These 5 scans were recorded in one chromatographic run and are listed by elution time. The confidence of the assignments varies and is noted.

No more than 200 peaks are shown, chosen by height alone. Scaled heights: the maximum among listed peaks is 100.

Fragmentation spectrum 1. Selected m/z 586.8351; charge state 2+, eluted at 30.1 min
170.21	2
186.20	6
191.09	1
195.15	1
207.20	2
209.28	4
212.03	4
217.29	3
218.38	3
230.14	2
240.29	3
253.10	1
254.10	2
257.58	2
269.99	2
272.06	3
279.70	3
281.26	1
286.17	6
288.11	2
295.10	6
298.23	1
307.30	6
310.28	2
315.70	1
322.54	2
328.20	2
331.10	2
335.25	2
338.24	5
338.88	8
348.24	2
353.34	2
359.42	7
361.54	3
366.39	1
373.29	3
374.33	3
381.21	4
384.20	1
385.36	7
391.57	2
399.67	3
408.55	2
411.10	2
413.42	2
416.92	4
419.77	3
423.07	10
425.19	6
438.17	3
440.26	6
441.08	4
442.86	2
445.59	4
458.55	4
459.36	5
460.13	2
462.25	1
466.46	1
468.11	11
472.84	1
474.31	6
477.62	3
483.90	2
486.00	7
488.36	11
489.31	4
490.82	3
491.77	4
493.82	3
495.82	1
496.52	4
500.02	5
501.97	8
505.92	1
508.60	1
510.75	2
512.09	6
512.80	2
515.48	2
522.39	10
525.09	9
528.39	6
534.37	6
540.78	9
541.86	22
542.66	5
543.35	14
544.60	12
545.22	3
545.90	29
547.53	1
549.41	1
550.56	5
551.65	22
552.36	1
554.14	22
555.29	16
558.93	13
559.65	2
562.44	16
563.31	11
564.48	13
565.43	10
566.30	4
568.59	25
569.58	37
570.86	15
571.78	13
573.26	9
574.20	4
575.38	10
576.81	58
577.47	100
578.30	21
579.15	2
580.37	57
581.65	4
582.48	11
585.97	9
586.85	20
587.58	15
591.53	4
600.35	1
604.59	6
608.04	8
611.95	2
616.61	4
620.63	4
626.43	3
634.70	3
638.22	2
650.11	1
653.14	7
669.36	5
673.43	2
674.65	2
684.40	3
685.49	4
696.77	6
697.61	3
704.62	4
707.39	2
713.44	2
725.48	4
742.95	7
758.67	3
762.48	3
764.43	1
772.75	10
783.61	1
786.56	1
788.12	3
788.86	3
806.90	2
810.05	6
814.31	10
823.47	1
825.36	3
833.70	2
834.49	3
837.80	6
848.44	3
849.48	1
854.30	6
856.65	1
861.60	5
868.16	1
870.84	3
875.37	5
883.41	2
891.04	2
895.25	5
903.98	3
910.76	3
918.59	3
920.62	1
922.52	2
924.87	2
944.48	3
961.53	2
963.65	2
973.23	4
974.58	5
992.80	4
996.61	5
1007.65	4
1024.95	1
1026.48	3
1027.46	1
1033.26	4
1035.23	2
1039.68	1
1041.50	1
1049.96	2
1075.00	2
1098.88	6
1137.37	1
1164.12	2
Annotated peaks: no assignments
Shortlist: no peptide assigned

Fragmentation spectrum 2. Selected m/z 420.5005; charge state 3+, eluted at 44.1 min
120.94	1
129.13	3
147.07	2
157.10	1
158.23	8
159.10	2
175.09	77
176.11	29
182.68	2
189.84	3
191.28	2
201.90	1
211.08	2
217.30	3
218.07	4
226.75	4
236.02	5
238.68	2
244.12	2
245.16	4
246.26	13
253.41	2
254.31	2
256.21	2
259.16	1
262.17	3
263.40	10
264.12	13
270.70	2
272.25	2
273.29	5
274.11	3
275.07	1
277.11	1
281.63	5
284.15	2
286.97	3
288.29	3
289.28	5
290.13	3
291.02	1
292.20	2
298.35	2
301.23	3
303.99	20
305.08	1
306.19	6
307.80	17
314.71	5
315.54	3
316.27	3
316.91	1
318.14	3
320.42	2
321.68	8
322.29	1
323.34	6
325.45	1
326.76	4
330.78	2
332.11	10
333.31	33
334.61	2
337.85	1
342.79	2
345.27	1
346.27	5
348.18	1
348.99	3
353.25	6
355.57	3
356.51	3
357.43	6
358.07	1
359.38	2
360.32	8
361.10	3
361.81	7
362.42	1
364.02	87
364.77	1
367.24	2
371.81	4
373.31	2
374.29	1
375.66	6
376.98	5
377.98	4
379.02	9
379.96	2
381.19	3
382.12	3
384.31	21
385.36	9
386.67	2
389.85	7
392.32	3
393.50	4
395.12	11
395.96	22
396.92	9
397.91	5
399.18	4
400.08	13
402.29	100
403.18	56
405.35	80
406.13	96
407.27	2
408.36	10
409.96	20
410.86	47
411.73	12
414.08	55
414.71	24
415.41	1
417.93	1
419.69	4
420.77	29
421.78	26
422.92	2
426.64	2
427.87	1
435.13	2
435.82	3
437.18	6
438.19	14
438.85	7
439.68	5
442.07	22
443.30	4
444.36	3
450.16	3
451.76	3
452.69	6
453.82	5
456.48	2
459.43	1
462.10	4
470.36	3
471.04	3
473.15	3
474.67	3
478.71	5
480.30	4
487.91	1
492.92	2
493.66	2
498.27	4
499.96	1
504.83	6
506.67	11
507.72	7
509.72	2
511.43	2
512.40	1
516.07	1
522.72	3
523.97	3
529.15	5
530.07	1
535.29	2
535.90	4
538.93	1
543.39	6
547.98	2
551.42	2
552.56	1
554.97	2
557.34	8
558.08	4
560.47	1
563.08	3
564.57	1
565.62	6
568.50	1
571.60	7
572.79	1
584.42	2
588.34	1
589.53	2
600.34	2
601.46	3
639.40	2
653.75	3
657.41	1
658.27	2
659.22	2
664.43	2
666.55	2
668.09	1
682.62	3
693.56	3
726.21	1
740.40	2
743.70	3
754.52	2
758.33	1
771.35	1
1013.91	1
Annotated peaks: no assignments
Shortlist: unknown

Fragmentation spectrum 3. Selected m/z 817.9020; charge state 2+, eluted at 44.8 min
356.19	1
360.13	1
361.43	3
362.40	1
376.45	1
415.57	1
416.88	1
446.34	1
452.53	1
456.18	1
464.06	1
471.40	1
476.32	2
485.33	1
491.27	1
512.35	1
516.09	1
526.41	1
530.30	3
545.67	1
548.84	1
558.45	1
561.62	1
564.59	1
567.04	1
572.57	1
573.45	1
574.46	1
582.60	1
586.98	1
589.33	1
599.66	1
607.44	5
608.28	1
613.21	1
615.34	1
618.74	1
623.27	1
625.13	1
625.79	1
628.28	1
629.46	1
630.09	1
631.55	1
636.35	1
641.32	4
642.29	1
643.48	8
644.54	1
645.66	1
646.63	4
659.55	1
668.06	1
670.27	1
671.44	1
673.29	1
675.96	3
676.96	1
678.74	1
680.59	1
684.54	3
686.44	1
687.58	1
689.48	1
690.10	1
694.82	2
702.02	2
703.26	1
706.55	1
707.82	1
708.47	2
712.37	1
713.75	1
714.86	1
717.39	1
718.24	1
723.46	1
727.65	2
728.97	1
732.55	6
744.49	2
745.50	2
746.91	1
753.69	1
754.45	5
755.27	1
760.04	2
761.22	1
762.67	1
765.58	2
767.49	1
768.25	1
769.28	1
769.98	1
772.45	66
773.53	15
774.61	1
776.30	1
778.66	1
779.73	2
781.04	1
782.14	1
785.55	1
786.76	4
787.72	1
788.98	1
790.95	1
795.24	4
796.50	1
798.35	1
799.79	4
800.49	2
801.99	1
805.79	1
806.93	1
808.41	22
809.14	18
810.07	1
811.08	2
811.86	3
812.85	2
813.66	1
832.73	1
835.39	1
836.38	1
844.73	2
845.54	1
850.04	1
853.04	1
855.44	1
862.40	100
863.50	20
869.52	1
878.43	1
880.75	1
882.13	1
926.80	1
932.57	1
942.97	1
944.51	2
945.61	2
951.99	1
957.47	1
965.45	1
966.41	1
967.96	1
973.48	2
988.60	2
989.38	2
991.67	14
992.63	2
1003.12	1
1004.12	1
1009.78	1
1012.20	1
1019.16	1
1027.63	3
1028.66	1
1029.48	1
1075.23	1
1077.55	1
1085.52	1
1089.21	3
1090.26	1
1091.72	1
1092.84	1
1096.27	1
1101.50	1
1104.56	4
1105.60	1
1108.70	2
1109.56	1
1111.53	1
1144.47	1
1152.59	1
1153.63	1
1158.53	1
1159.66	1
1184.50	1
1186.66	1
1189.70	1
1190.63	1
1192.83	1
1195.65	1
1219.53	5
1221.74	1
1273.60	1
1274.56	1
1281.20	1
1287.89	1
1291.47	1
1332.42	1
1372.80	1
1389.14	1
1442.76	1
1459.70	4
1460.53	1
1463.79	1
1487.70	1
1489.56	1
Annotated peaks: no assignments
Shortlist: unidentified

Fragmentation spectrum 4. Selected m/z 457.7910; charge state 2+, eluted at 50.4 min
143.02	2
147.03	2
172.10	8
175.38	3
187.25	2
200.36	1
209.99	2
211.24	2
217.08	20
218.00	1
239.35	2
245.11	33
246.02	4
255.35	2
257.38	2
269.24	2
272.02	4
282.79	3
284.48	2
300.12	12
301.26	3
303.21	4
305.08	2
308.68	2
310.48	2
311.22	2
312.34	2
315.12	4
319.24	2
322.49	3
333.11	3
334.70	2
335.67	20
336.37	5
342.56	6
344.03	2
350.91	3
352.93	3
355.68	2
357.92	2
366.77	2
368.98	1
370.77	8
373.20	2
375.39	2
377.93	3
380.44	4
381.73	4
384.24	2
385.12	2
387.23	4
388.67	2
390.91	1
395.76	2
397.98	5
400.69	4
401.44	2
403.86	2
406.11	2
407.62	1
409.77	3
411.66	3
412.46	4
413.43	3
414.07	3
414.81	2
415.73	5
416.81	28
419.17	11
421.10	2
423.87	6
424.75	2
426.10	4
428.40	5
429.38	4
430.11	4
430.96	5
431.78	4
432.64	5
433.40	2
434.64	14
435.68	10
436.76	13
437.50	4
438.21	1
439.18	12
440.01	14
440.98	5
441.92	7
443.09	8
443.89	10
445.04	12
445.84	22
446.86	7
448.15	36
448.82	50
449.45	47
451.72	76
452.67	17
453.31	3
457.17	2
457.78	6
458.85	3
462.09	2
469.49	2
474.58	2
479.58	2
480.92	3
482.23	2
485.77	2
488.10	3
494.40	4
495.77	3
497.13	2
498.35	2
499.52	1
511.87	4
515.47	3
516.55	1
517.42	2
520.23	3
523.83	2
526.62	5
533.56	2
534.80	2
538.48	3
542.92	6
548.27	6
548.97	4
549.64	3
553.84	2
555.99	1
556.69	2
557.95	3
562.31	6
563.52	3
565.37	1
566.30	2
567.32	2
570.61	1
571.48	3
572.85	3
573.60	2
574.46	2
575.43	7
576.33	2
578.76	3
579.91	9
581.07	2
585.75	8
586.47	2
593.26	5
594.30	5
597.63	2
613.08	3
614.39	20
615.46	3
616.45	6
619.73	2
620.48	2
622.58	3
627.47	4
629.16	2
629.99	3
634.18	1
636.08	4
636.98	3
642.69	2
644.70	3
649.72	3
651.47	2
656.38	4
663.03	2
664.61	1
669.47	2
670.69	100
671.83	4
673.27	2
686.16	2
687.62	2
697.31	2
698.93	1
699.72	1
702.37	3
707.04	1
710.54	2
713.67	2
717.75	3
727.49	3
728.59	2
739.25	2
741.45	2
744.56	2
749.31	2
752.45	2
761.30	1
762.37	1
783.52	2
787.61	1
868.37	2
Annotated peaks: no assignments
Shortlist: no confident match

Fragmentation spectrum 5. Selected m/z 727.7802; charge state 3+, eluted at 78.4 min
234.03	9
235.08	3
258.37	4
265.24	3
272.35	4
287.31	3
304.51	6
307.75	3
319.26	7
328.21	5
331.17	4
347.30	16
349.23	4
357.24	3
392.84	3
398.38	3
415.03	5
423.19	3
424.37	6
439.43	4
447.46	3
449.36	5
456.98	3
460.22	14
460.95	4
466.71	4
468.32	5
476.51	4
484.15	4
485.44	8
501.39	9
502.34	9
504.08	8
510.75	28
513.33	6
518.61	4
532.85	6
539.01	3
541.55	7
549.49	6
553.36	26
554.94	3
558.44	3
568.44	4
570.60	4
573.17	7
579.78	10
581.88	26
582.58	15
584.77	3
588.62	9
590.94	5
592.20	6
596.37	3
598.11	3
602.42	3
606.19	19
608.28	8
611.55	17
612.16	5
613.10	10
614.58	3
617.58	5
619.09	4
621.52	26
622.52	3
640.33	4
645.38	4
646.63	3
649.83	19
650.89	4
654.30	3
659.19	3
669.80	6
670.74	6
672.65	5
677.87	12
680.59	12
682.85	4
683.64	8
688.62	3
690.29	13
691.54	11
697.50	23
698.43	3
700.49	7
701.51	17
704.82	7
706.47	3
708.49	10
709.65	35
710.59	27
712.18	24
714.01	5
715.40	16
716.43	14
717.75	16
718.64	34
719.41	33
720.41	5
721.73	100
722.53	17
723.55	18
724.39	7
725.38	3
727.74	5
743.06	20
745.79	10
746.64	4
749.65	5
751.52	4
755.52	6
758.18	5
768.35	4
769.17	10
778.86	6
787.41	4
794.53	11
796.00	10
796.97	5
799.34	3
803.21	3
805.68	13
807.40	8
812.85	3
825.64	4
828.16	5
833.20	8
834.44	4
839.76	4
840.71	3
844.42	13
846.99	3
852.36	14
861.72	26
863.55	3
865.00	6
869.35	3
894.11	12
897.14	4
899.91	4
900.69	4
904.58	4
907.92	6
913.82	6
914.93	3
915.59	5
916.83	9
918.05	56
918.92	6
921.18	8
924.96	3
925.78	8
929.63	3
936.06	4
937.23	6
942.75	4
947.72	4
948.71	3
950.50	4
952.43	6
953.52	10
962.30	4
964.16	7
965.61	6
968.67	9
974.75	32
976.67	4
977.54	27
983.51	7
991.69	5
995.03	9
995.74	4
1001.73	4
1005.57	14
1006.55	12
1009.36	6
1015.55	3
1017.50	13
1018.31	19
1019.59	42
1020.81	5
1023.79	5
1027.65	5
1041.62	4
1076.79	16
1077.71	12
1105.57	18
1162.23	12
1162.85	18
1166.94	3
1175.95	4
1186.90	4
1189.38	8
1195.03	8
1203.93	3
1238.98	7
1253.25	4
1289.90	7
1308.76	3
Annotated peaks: no assignments
Shortlist: no reliable match

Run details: The sample: organism: Glycine max (soybean). Digest: trypsin. Acquisition was done on LTQ Orbitrap. Expect fragment mass errors of up to 0.5 m/z.